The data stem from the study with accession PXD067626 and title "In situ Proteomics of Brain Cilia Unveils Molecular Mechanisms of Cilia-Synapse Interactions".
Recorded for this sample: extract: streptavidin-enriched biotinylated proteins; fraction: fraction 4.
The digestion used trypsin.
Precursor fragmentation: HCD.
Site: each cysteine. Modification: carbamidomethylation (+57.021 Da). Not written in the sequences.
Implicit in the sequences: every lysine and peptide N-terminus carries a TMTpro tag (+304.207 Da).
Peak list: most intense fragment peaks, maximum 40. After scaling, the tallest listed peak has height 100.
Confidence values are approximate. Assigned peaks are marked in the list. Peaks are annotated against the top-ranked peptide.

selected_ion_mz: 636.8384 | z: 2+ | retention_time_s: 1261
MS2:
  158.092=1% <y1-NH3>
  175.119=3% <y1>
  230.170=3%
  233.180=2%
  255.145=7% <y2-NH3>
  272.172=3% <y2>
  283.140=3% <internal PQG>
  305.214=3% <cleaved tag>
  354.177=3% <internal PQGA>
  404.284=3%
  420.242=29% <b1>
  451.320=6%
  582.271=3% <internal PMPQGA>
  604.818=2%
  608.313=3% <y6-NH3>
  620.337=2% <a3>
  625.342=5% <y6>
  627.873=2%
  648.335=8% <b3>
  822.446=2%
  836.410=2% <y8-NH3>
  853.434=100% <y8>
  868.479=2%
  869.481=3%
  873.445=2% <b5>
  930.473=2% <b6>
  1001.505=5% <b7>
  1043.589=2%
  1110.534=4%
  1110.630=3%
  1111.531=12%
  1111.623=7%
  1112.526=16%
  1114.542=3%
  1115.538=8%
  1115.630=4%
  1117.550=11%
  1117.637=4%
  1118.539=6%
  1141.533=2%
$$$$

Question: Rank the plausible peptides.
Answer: DPMPQGAPR (prob. 99%)